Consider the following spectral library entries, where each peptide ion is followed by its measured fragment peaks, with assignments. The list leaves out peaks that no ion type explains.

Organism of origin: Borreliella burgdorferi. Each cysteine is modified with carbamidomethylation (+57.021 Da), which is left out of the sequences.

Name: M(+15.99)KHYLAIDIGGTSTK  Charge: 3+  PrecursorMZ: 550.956
110.071 : 12 <immonium H>
129.102 : 76 <y(1)-H2O>
130.086 : 16 <y(1)-NH3>
136.076 : 40 <immonium Y>
147.113 : 35 <y(1)>
157.134 : 11 <LA-CO internal>
159.077 : 12 <GT internal>
185.129 : 8 <LA internal>
201.124 : 23 <ID-CO internal>
229.119 : 10 <ID internal>
248.161 : 13 <y(2)>
300.156 : 10 <AID internal>
335.194 : 16 <y(3)>
345.177 : 8 <b(5)++>
380.695 : 21 <b(6)++>
413.198 : 9 <b(3)>
493.263 : 19 <y(5)>
494.751 : 21 <b(8)++>
532.275 : 10 <y(6)-H2O>
576.261 : 16 <b(4)>
663.368 : 48 <y(7)>
689.345 : 19 <b(5)>
696.384 : 14 <b(6)-CH4SO>
760.383 : 60 <b(6)>
778.396 : 100 <y(8)>
855.459 : 17 <b(7)-H2O>
873.469 : 11 <b(7)>
891.480 : 20 <y(9)>
924.497 : 10 <b(8)-CH4SO>
962.517 : 18 <y(10)>
988.494 : 29 <b(8)>
How sure: 99%

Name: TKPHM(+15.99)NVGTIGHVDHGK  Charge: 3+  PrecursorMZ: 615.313
110.071 : 19 <immonium H>
129.102 : 100 <y(1)-H2O>
147.113 : 7 <y(1)>
186.124 : 7 <y(2)-H2O>
204.134 : 16 <y(2)>
212.139 : 7 <b(2)-H2O>
230.150 : 15 <b(2)>
341.194 : 30 <y(3)>
346.678 : 8 <y(6)++>
375.189 : 7 <y(7)++>
409.189 : 5 <GHVD internal>
456.221 : 14 <y(4)>
538.933 : 22 <y(15)+++>
555.288 : 18 <y(5)>
595.268 : 9 <PHM(+15.99)NV internal>
692.348 : 12 <y(6)>
727.372 : 7 <y(14)-CH4SO++>
731.357 : 7 <y(7)-H2O>
749.369 : 36 <y(7)>
759.369 : 9 <y(14)++>
775.895 : 16 <y(15)-CH4SO++>
798.892 : 6 <y(15)-H2O++>
807.895 : 17 <y(15)++>
808.396 : 19 <y(15)++ M+1>
862.455 : 11 <y(8)>
963.502 : 6 <y(9)>
964.474 : 6 <b(9)-H2O>
982.475 : 5 <b(9)>
1020.524 : 23 <y(10)>
1233.629 : 6 <y(12)>
1316.672 : 8 <y(13)-CH4SO>
How sure: 99%